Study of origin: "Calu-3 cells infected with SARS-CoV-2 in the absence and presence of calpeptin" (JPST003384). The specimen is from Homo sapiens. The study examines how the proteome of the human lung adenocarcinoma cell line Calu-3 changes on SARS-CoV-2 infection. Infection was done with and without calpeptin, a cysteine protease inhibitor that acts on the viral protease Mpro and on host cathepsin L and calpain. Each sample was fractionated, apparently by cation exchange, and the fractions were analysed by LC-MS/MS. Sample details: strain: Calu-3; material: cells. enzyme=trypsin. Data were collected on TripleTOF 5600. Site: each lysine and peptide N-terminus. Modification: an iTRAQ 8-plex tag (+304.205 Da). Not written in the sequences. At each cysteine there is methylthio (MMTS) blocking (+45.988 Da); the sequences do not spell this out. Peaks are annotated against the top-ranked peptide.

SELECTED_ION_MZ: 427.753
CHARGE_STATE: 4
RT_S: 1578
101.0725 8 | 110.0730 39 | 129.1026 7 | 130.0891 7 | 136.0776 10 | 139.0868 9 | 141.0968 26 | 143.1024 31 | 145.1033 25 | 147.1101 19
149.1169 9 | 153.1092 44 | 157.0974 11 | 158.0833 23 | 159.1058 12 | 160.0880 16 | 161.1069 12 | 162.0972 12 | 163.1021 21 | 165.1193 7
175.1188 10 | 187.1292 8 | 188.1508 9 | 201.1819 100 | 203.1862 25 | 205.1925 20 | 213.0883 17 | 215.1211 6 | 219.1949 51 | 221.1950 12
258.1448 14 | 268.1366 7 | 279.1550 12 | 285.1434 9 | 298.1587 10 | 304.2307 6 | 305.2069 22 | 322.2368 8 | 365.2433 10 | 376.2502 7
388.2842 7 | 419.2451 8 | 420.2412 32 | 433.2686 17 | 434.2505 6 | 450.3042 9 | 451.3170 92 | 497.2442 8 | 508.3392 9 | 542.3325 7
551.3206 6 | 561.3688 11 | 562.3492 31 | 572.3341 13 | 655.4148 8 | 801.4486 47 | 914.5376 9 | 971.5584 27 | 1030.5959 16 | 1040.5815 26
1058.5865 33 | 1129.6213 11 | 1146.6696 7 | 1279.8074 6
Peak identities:
- internal LGS, 258.1448
- b_1+, 433.2686
- y_1+, 451.3170
- a_2+, 561.3688
- y_2-NH3+, 562.3492
- b_4+, 801.4486
- b_5+, 914.5376
- b_6+, 971.5584
- a_7+, 1030.5959
- b_7-H2O+, 1040.5815
- b_7+, 1058.5865
- b_8+, 1129.6213
Candidate: QRPDLGSAQK (99%)
Calculated mass: 1706.9889 Da
Explained intensity: 29%
Bonds covered: 7 of 9
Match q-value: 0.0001
From protein: DNA replication licensing factor MCM4 (MCM4, P33991)
Location: 114-123
Neutral mass: 1706.983 Da
Order not shown by the fragments: R2-D4